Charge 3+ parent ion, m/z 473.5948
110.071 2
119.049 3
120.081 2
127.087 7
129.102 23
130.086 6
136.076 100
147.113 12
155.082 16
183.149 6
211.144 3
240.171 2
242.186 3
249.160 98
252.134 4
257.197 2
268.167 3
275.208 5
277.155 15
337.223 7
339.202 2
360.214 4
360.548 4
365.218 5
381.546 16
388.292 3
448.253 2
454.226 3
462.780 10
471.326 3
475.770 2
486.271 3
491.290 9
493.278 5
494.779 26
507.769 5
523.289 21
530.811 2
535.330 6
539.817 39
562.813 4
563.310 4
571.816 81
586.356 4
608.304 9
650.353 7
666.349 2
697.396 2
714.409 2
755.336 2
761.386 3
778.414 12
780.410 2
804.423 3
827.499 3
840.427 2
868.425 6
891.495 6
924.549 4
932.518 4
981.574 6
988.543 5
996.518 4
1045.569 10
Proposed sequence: YLPGPLQDM(+15.99)LKK
How sure: 99%
Competing matches: none close
PTMs: oxidation on M9 | Theoretical neutral mass: 1417.7639 Da | Precursor error: -1.0 ppm | Matched intensity: 90% | Bond coverage: 10 of 11 | Source protein: Complexin-1 (CPLX1, O14810) | Location: 123-134 | Observed mass: 1417.763 Da
Assigned peaks: 127.087 internal PG-28 | 129.102 y1-18 | 130.086 y1-17 | 136.076 imm Y | 147.113 y1 | 155.082 internal PG | 183.149 internal LP-28 | 211.144 internal LP | 242.186 internal LK | 249.160 a2 | 252.134 internal PGP | 257.197 y2-18 | 268.167 y4(2+) | 275.208 y2 | 277.155 b2 | 339.202 internal PLQ | 365.218 internal LPGP | 381.546 y10(3+) | 388.292 y3 | 462.780 y8-64(2+) | 471.326 y4-64 | 491.290 y9-64(2+) | 493.278 internal PGPLQ | 494.779 y8(2+) | 523.289 y9(2+) | 535.330 y4 | 539.817 y10-64(2+) | 562.813 y10-18(2+) | 563.310 y10-18(2+) M+1 | 571.816 y10(2+) | 586.356 y5-64 | 608.304 internal PGPLQD | 650.353 y5 | 714.409 y6-64 | 761.386 y6-17 | 778.414 y6 | 827.499 y7-64 | 891.495 y7 | 924.549 y8-64 | 981.574 y9-64 | 988.543 y8 | 1045.569 y9

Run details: The sample derives from Homo sapiens. For digestion, trypsin was used. Ions fragmented via HCD.